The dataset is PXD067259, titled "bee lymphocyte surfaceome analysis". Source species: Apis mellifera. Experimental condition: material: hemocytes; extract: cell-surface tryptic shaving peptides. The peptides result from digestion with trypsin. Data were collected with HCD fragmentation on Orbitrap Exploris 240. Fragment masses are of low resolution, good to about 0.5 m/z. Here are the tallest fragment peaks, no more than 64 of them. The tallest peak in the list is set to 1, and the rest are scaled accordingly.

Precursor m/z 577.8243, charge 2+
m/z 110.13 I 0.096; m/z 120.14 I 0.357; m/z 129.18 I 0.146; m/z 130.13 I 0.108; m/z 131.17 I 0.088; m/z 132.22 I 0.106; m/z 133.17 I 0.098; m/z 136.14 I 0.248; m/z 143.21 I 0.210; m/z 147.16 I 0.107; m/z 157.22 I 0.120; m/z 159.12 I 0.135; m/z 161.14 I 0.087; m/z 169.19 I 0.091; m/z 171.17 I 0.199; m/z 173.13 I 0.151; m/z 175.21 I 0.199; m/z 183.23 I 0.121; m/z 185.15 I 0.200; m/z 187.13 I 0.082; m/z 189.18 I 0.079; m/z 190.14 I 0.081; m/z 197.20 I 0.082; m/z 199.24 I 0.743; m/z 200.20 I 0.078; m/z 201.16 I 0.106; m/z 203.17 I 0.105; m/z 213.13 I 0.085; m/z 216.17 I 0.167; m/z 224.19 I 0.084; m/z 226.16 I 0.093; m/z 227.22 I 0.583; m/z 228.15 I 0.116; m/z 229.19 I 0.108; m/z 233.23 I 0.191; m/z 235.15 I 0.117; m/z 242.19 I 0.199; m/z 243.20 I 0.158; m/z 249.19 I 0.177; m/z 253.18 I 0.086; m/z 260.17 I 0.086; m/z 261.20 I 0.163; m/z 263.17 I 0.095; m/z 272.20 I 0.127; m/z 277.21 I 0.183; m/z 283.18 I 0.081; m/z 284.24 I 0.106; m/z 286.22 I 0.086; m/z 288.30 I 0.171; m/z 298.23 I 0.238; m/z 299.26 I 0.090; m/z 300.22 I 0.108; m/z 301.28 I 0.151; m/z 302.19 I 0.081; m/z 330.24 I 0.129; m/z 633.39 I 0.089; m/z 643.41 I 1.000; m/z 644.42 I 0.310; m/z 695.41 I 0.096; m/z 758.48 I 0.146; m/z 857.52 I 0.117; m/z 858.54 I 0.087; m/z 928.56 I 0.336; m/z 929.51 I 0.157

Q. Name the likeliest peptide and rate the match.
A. {"LLAVDPEELR": 0.99}

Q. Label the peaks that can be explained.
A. {"157.22": "y1-H2O", "175.21": "y1", "199.24": "a2", "227.22": "b2", "288.30": "y2", "298.23": "b3", "643.41": "y5", "644.42": "y5 isotope", "758.48": "y6", "857.52": "y7", "928.56": "y8", "929.51": "y8 isotope"}

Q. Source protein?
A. Myosin heavy chain 95F isoform X1 (LOC409285, A0A7M7MS99), residues 399 to 408.

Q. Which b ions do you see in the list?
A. b2 and b3.

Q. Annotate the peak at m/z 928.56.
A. That peak, m/z 928.56, is y8: the last 8 residues (AVDPEELR), charge 1+.

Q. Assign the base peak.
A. Peak at m/z 643.41, assigned y5: the last 5 residues (PEELR), charge 1+.